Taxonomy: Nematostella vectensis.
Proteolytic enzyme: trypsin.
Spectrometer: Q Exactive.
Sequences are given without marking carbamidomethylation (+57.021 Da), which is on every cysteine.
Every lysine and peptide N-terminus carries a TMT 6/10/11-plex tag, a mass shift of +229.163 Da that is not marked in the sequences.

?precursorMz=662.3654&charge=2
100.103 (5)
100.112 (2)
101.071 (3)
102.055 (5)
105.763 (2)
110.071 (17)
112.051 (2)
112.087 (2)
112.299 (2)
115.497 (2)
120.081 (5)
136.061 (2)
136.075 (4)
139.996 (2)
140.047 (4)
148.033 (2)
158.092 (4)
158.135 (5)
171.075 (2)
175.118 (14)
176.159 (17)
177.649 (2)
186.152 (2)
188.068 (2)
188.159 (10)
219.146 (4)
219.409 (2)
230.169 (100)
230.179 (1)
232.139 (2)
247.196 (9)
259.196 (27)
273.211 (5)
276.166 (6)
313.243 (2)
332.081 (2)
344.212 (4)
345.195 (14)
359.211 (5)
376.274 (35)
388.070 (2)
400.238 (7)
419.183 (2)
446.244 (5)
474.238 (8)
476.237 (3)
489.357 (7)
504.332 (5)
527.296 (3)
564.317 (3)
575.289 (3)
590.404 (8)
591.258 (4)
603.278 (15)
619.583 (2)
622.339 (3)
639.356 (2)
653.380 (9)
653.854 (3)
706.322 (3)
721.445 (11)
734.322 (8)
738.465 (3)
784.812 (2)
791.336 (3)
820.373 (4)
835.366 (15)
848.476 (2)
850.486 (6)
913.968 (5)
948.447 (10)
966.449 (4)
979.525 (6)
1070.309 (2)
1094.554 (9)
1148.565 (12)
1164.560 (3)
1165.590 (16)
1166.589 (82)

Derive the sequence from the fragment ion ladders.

With m/z 662.3654 and charge 2+, the precursor has a neutral mass of 1322.716 Da.

Here is the y series, read from the C-terminus and starting from water plus a proton (19.018):
y1 376.274: +357.256 = K(+229.16)
y2 489.357: +113.083 = L/I
y3 590.404: +101.047 = T
y4 721.445: +131.041 = M
y5 850.486: +129.041 = E
y6 979.525: +129.039 = E
Last y -> MH+ (whole peptide): 344.20 = D with the terminal +229.16

Reading from the N-terminal end, the b series starts at a proton (1.007):
b1 345.195: +344.188 = D with the terminal +229.16
b2 474.238: +129.043 = E
b3 603.278: +129.040 = E
b4 734.322: +131.044 = M
b5 835.366: +101.044 = T
b6 948.447: +113.081 = L/I
From the final b ion to the full peptide (MH+, water subtracted): 357.27 = K(+229.16)

The matched sequence, DEEMTLK, has a theoretical mass of 1322.716 Da. The ladders do not distinguish L from I.

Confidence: 99%
Peak labels: {"102.06": "imm. E", "230.17": "intact tag", "345.20": "b1", "376.27": "y1", "446.24": "a2", "474.24": "b2", "489.36": "y2", "575.29": "a3", "590.40": "y3", "603.28": "b3", "653.85": "prec-17(2+)", "706.32": "a4", "721.45": "y4", "734.32": "b4", "835.37": "b5", "850.49": "y5", "948.45": "b6", "979.53": "y6"}